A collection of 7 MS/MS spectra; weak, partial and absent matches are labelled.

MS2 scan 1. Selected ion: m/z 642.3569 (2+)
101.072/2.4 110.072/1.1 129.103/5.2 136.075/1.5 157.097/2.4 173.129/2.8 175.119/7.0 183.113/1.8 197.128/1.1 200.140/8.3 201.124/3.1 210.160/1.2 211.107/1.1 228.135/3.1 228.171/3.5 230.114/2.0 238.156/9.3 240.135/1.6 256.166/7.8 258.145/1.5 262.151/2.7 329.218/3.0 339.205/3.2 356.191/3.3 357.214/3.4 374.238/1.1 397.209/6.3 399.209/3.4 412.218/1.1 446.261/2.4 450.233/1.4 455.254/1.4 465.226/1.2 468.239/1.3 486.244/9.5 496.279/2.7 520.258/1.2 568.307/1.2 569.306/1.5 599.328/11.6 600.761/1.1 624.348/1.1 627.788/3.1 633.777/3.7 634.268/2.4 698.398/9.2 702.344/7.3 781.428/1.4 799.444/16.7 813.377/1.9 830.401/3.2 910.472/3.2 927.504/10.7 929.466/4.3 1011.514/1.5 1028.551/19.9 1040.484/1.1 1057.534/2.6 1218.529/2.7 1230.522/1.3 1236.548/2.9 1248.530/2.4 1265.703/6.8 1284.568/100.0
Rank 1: [Formyl]-KVTQTVLSHSR (75%); something unlisted (25%)
Annotation:
101.072/2.4(immonium Q) 110.072/1.1(immonium H) 129.103/5.2(a1) 136.075/1.5(unknown) 157.097/2.4(b1) 173.129/2.8(internal VT-CO) 175.119/7.0(y1) 183.113/1.8(internal VT-H2O) 197.128/1.1(unknown) 200.140/8.3(unknown) 201.124/3.1(internal VT) 210.160/1.2(unknown) 211.107/1.1(unknown) 228.135/3.1(unknown) 228.171/3.5(a2) 230.114/2.0(internal TQ) 238.156/9.3(b2-H2O) 240.135/1.6(unknown) 256.166/7.8(b2) 258.145/1.5(unknown) 262.151/2.7(y2) 329.218/3.0(a3) 339.205/3.2(b3-H2O) 356.191/3.3(unknown) 357.214/3.4(b3) 374.238/1.1(unknown) 397.209/6.3(unknown) 399.209/3.4(y3) 412.218/1.1(unknown) 446.261/2.4(unknown) 450.233/1.4(unknown) 455.254/1.4(y8-H2O²⁺) 465.226/1.2(unknown) 468.239/1.3(unknown) 486.244/9.5(y4) 496.279/2.7(unknown) 520.258/1.2(unknown) 568.307/1.2(b5-H2O) 569.306/1.5(unknown) 599.328/11.6(y5) 600.761/1.1(unknown) 624.348/1.1(unknown) 627.788/3.1(unknown) 633.777/3.7(unknown) 634.268/2.4(unknown) 698.398/9.2(y6) 702.344/7.3(unknown) 781.428/1.4(y7-H2O) 799.444/16.7(y7) 813.377/1.9(unknown) 830.401/3.2(unknown) 910.472/3.2(y8-NH3) 927.504/10.7(y8) 929.466/4.3(unknown) 1011.514/1.5(y9-NH3) 1028.551/19.9(y9) 1040.484/1.1(unknown) 1057.534/2.6(unknown) 1218.529/2.7(unknown) 1230.522/1.3(unknown) 1236.548/2.9(unknown) 1248.530/2.4(unknown) 1265.703/6.8(unknown) 1284.568/100.0(unknown)

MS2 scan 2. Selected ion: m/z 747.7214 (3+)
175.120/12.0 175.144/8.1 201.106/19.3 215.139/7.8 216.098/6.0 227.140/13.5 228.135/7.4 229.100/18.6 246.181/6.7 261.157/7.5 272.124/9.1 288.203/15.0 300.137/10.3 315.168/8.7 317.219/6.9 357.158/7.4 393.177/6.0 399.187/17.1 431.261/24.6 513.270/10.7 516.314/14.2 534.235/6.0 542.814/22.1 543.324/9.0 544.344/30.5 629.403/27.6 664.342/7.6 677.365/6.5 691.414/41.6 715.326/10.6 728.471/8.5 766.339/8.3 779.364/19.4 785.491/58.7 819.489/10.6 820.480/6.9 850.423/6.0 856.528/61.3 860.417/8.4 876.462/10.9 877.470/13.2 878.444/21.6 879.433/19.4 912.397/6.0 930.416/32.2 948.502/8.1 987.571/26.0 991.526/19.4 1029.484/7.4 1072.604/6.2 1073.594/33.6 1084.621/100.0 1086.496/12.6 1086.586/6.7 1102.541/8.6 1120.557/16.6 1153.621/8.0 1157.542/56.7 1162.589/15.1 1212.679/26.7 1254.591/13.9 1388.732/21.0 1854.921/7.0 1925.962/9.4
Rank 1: KADPTDSSQVGAPMAGVLVELR (99%)
Taxon: Sordaria macrospora; Cleavage: one end was not made by the enzyme
Annotation:
175.120/12.0(y1) 175.144/8.1(unknown) 201.106/19.3(internal PM-CO) 215.139/7.8(unknown) 216.098/6.0(internal SQ) 227.140/13.5(unknown) 228.135/7.4(internal QV) 229.100/18.6(internal PM) 246.181/6.7(unknown) 261.157/7.5(unknown) 272.124/9.1(unknown) 288.203/15.0(y2) 300.137/10.3(internal APM) 315.168/8.7(b3) 317.219/6.9(unknown) 357.158/7.4(internal GAPM) 393.177/6.0(unknown) 399.187/17.1(unknown) 431.261/24.6(unknown) 513.270/10.7(b5) 516.314/14.2(y4) 534.235/6.0(unknown) 542.814/22.1(y10²⁺) 543.324/9.0(unknown) 544.344/30.5(unknown) 629.403/27.6(y5) 664.342/7.6(unknown) 677.365/6.5(unknown) 691.414/41.6(unknown) 715.326/10.6(b7) 728.471/8.5(y6) 766.339/8.3(unknown) 779.364/19.4(unknown) 785.491/58.7(y7) 819.489/10.6(unknown) 820.480/6.9(unknown) 850.423/6.0(unknown) 856.528/61.3(y8) 860.417/8.4(unknown) 876.462/10.9(unknown) 877.470/13.2(unknown) 878.444/21.6(unknown) 879.433/19.4(unknown) 912.397/6.0(b9-H2O) 930.416/32.2(b9) 948.502/8.1(unknown) 987.571/26.0(y9) 991.526/19.4(unknown) 1029.484/7.4(b10) 1072.604/6.2(unknown) 1073.594/33.6(unknown) 1084.621/100.0(y10) 1086.496/12.6(b11) 1086.586/6.7(unknown) 1102.541/8.6(unknown) 1120.557/16.6(unknown) 1153.621/8.0(unknown) 1157.542/56.7(b12) 1162.589/15.1(unknown) 1212.679/26.7(y12) 1254.591/13.9(b13) 1388.732/21.0(unknown) 1854.921/7.0(unknown) 1925.962/9.4(unknown)

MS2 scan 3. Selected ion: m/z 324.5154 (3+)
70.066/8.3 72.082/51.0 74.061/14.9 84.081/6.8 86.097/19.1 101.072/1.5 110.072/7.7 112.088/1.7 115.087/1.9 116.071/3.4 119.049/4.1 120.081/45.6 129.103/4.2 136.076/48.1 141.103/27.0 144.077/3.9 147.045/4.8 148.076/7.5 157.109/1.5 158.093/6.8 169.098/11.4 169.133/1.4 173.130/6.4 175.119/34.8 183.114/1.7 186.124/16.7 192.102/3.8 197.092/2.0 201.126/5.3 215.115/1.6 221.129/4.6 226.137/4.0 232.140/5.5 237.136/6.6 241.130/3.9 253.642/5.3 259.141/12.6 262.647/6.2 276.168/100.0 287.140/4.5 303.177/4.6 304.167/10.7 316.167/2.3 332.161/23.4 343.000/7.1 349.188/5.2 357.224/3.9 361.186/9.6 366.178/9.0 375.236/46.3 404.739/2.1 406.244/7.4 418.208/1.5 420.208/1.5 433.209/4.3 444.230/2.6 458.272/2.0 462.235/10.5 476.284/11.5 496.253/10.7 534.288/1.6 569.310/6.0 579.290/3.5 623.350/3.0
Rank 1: YK[Carbamidomethyl]FTVTR (90%)
Taxon: Sordaria macrospora
Annotation:
70.066/8.3(unknown) 72.082/51.0(immonium V) 74.061/14.9(immonium T) 84.081/6.8(unknown) 86.097/19.1(unknown) 101.072/1.5(unknown) 110.072/7.7(unknown) 112.088/1.7(immonium R-NH3) 115.087/1.9(unknown) 116.071/3.4(unknown) 119.049/4.1(unknown) 120.081/45.6(immonium F) 129.103/4.2(unknown) 136.076/48.1(immonium Y) 141.103/27.0(unknown) 144.077/3.9(unknown) 147.045/4.8(unknown) 148.076/7.5(unknown) 157.109/1.5(y1-H2O) 158.093/6.8(y1-NH3) 169.098/11.4(unknown) 169.133/1.4(unknown) 173.130/6.4(internal TV-CO) 175.119/34.8(y1) 183.114/1.7(internal TV-H2O) 186.124/16.7(unknown) 192.102/3.8(unknown) 197.092/2.0(unknown) 201.126/5.3(internal TV) 215.115/1.6(unknown) 221.129/4.6(unknown) 226.137/4.0(unknown) 232.140/5.5(unknown) 237.136/6.6(unknown) 241.130/3.9(unknown) 253.642/5.3(unknown) 259.141/12.6(y2-NH3) 262.647/6.2(unknown) 276.168/100.0(y2) 287.140/4.5(unknown) 303.177/4.6(y5-H2O²⁺) 304.167/10.7(unknown) 316.167/2.3(unknown) 332.161/23.4(b2-NH3) 343.000/7.1(unknown) 349.188/5.2(b2) 357.224/3.9(y3-H2O) 361.186/9.6(unknown) 366.178/9.0(unknown) 375.236/46.3(y3) 404.739/2.1(y6²⁺) 406.244/7.4(unknown) 418.208/1.5(unknown) 420.208/1.5(unknown) 433.209/4.3(unknown) 444.230/2.6(unknown) 458.272/2.0(y4-H2O) 462.235/10.5(unknown) 476.284/11.5(y4) 496.253/10.7(b3) 534.288/1.6(unknown) 569.310/6.0(unknown) 579.290/3.5(b4-H2O) 623.350/3.0(y5)

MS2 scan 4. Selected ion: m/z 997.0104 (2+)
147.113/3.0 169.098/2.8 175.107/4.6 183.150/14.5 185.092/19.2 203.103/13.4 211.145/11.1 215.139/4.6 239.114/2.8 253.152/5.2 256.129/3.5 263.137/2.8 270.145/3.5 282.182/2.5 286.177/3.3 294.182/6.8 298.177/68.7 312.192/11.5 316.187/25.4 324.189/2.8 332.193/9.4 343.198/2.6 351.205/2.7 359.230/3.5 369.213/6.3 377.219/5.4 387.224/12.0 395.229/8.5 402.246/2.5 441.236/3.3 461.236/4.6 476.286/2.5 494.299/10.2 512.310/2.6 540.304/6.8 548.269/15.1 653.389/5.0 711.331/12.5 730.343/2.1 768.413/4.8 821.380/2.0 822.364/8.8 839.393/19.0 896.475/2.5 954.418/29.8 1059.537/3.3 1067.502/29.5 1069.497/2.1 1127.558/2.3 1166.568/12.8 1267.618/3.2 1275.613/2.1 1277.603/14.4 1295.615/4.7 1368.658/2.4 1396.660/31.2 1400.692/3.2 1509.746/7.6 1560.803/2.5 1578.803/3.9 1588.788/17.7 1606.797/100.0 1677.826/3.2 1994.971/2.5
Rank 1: TTLAPLTT[Formyl]VIDQYSEGQK (65%); TTLAPLT[Formyl]TVIDQYSEGQK (20%)
The fragments leave the site open.
Taxon: Sordaria macrospora
Annotation, taking the likeliest candidate:
147.113/3.0(y1) 169.098/2.8(internal AP) 175.107/4.6(a2) 183.150/14.5(internal PL-CO) 185.092/19.2(b2-H2O) 203.103/13.4(b2) 211.145/11.1(internal PL) 215.139/4.6(internal TL) 239.114/2.8(unknown) 253.152/5.2(unknown) 256.129/3.5(unknown) 263.137/2.8(unknown) 270.145/3.5(unknown) 282.182/2.5(internal LAP) 286.177/3.3(internal TLA) 294.182/6.8(internal PLT-H2O) 298.177/68.7(b3-H2O) 312.192/11.5(internal PLT) 316.187/25.4(b3) 324.189/2.8(unknown) 332.193/9.4(y3) 343.198/2.6(unknown) 351.205/2.7(unknown) 359.230/3.5(a4) 369.213/6.3(b4-H2O) 377.219/5.4(unknown) 387.224/12.0(b4) 395.229/8.5(unknown) 402.246/2.5(unknown) 441.236/3.3(internal PLTT[Formyl]) 461.236/4.6(y4) 476.286/2.5(unknown) 494.299/10.2(unknown) 512.310/2.6(unknown) 540.304/6.8(internal PLTT[Formyl]V) 548.269/15.1(y5) 653.389/5.0(internal PLTT[Formyl]VI) 711.331/12.5(y6) 730.343/2.1(unknown) 768.413/4.8(unknown) 821.380/2.0(y7-H2O) 822.364/8.8(y7-NH3) 839.393/19.0(y7) 896.475/2.5(unknown) 954.418/29.8(y8) 1059.537/3.3(unknown) 1067.502/29.5(y9) 1069.497/2.1(unknown) 1127.558/2.3(unknown) 1166.568/12.8(y10) 1267.618/3.2(unknown) 1275.613/2.1(unknown) 1277.603/14.4(y11-H2O) 1295.615/4.7(y11) 1368.658/2.4(unknown) 1396.660/31.2(y12) 1400.692/3.2(unknown) 1509.746/7.6(y13) 1560.803/2.5(unknown) 1578.803/3.9(unknown) 1588.788/17.7(y14-H2O) 1606.797/100.0(y14) 1677.826/3.2(y15) 1994.971/2.5(unknown)

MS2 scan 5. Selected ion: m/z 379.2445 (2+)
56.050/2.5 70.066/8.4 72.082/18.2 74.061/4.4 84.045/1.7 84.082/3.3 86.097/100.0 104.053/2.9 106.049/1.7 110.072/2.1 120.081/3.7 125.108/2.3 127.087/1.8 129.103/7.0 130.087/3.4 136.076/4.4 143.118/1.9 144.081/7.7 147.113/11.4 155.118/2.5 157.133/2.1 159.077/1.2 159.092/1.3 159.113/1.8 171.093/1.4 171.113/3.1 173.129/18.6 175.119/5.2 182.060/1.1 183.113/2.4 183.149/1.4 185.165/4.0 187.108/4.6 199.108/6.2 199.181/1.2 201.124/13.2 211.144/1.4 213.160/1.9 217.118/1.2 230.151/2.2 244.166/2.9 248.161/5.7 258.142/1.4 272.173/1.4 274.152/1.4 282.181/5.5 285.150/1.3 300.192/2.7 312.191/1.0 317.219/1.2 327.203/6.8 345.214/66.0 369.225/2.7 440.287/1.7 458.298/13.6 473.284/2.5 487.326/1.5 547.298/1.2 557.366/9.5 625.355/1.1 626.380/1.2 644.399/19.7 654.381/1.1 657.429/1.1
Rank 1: LSVLPTK (99%)
Taxon: Sordaria macrospora; Cleavage: one end was not made by the enzyme
Annotation:
56.050/2.5(unknown) 70.066/8.4(immonium P) 72.082/18.2(immonium V) 74.061/4.4(immonium T) 84.045/1.7(unknown) 84.082/3.3(immonium K-NH3) 86.097/100.0(immonium L/I) 104.053/2.9(unknown) 106.049/1.7(unknown) 110.072/2.1(unknown) 120.081/3.7(unknown) 125.108/2.3(unknown) 127.087/1.8(unknown) 129.103/7.0(y1-H2O) 130.087/3.4(y1-NH3) 136.076/4.4(unknown) 143.118/1.9(unknown) 144.081/7.7(unknown) 147.113/11.4(y1) 155.118/2.5(unknown) 157.133/2.1(unknown) 159.077/1.2(unknown) 159.092/1.3(unknown) 159.113/1.8(internal SV-CO) 171.093/1.4(unknown) 171.113/3.1(internal PT-CO) 173.129/18.6(a2) 175.119/5.2(unknown) 182.060/1.1(unknown) 183.113/2.4(b2-H2O) 183.149/1.4(internal LP-CO) 185.165/4.0(internal VL-CO) 187.108/4.6(internal SV) 199.108/6.2(internal PT) 199.181/1.2(unknown) 201.124/13.2(b2) 211.144/1.4(internal LP) 213.160/1.9(internal VL) 217.118/1.2(unknown) 230.151/2.2(y2-H2O) 244.166/2.9(unknown) 248.161/5.7(y2) 258.142/1.4(unknown) 272.173/1.4(unknown) 274.152/1.4(unknown) 282.181/5.5(b3-H2O) 285.150/1.3(unknown) 300.192/2.7(b3) 312.191/1.0(internal LPT) 317.219/1.2(unknown) 327.203/6.8(y3-H2O) 345.214/66.0(y3) 369.225/2.7(unknown) 440.287/1.7(y4-H2O) 458.298/13.6(y4) 473.284/2.5(unknown) 487.326/1.5(unknown) 547.298/1.2(unknown) 557.366/9.5(y5) 625.355/1.1(unknown) 626.380/1.2(unknown) 644.399/19.7(y6) 654.381/1.1(unknown) 657.429/1.1(unknown)

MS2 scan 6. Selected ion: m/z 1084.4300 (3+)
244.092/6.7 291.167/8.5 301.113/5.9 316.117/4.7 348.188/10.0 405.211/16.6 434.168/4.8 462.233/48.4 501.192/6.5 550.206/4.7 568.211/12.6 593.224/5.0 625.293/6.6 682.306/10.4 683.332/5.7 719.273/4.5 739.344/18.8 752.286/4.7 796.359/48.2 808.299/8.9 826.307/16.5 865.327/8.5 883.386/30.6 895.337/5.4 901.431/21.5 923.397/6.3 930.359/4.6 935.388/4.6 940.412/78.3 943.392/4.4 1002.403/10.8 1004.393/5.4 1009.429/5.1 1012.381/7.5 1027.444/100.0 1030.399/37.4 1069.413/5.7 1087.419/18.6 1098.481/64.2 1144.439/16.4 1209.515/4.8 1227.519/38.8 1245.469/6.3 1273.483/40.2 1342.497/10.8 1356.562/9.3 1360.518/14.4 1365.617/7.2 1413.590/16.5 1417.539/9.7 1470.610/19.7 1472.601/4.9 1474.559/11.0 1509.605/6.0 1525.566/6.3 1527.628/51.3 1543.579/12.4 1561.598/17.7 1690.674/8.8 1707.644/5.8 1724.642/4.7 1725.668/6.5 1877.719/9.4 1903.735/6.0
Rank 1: [Formyl]-GGSGGSHGGGSGFGGESGGSYGGGEEASGSGGGYGGGSGK (30%); GGS[Formyl]GGSHGGGSGFGGESGGSYGGGEEASGSGGGYGGGSGK (25%); GGSGGS[Formyl]HGGGSGFGGESGGSYGGGEEASGSGGGYGGGSGK (25%); something unlisted (20%)
The fragments leave the site open.
Taxon: Homo sapiens
Annotation, taking the likeliest candidate:
244.092/6.7(internal GGE) 291.167/8.5(y3) 301.113/5.9(internal GGGE) 316.117/4.7(unknown) 348.188/10.0(y4) 405.211/16.6(y5) 434.168/4.8(unknown) 462.233/48.4(y6) 501.192/6.5(unknown) 550.206/4.7(b7-H2O) 568.211/12.6(b7) 593.224/5.0(unknown) 625.293/6.6(y7) 682.306/10.4(unknown) 683.332/5.7(unknown) 719.273/4.5(unknown) 739.344/18.8(y9) 752.286/4.7(unknown) 796.359/48.2(y10) 808.299/8.9(b11-H2O) 826.307/16.5(b11) 865.327/8.5(b12-H2O) 883.386/30.6(y11) 895.337/5.4(unknown) 901.431/21.5(unknown) 923.397/6.3(unknown) 930.359/4.6(unknown) 935.388/4.6(unknown) 940.412/78.3(y12) 943.392/4.4(unknown) 1002.403/10.8(a13) 1004.393/5.4(unknown) 1009.429/5.1(y13-H2O) 1012.381/7.5(b13-H2O) 1027.444/100.0(y13) 1030.399/37.4(b13) 1069.413/5.7(b14-H2O) 1087.419/18.6(b14) 1098.481/64.2(y14) 1144.439/16.4(b15) 1209.515/4.8(y15-H2O) 1227.519/38.8(y15) 1245.469/6.3(unknown) 1273.483/40.2(b16) 1342.497/10.8(b17-H2O) 1356.562/9.3(y16) 1360.518/14.4(b17) 1365.617/7.2(unknown) 1413.590/16.5(y17) 1417.539/9.7(b18) 1470.610/19.7(y18) 1472.601/4.9(unknown) 1474.559/11.0(b19) 1509.605/6.0(y19-H2O) 1525.566/6.3(unknown) 1527.628/51.3(y19) 1543.579/12.4(b20-H2O) 1561.598/17.7(b20) 1690.674/8.8(unknown) 1707.644/5.8(unknown) 1724.642/4.7(b21) 1725.668/6.5(unknown) 1877.719/9.4(b24-H2O) 1903.735/6.0(unknown)

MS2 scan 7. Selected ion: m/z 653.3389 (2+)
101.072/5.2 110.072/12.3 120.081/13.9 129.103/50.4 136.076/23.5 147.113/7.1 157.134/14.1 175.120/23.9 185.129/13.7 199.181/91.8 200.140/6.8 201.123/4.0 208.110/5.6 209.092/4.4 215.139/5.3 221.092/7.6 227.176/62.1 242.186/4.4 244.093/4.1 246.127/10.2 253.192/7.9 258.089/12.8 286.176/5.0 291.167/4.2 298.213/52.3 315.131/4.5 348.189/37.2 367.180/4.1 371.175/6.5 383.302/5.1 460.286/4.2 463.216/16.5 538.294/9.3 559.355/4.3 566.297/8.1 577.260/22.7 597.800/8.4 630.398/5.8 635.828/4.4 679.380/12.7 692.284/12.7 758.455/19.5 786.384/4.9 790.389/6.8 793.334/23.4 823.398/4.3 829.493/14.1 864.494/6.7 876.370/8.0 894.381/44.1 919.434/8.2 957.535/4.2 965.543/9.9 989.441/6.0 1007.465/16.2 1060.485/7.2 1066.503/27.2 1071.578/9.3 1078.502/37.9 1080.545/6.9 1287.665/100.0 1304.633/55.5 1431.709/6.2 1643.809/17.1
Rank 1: QPDTGKIEVYR (75%); something unlisted (25%)
Annotation:
101.072/5.2(a1) 110.072/12.3(unknown) 120.081/13.9(unknown) 129.103/50.4(unknown) 136.076/23.5(immonium Y) 147.113/7.1(unknown) 157.134/14.1(unknown) 175.120/23.9(y1) 185.129/13.7(unknown) 199.181/91.8(unknown) 200.140/6.8(unknown) 201.123/4.0(unknown) 208.110/5.6(b2-H2O) 209.092/4.4(b2-NH3) 215.139/5.3(unknown) 221.092/7.6(unknown) 227.176/62.1(unknown) 242.186/4.4(unknown) 244.093/4.1(unknown) 246.127/10.2(unknown) 253.192/7.9(unknown) 258.089/12.8(unknown) 286.176/5.0(unknown) 291.167/4.2(unknown) 298.213/52.3(unknown) 315.131/4.5(unknown) 348.189/37.2(unknown) 367.180/4.1(unknown) 371.175/6.5(unknown) 383.302/5.1(unknown) 460.286/4.2(unknown) 463.216/16.5(unknown) 538.294/9.3(unknown) 559.355/4.3(unknown) 566.297/8.1(y4) 577.260/22.7(unknown) 597.800/8.4(unknown) 630.398/5.8(unknown) 635.828/4.4(unknown) 679.380/12.7(y5) 692.284/12.7(unknown) 758.455/19.5(unknown) 786.384/4.9(unknown) 790.389/6.8(unknown) 793.334/23.4(unknown) 823.398/4.3(unknown) 829.493/14.1(unknown) 864.494/6.7(y7) 876.370/8.0(unknown) 894.381/44.1(unknown) 919.434/8.2(unknown) 957.535/4.2(unknown) 965.543/9.9(y8) 989.441/6.0(unknown) 1007.465/16.2(unknown) 1060.485/7.2(unknown) 1066.503/27.2(unknown) 1071.578/9.3(unknown) 1078.502/37.9(unknown) 1080.545/6.9(unknown) 1287.665/100.0(unknown) 1304.633/55.5(unknown) 1431.709/6.2(unknown) 1643.809/17.1(unknown)

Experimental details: The sample was prepared from Sordaria macrospora. The study establishes TurboID-based proximity labeling (BioID) in the filamentous fungus Sordaria macrospora, using the STRIPAK complex interactor SCI1 as bait. Four biological replicates of a deletion strain complemented with SCI1-TurboID and four of a control strain expressing free TurboID were biotin-boosted, and biotinylated proteins were affinity-enriched and quantified label-free. Enzyme: trypsin. Instrument = Q Exactive HF. Charge deconvolution was applied to those fragments whose charge was readable.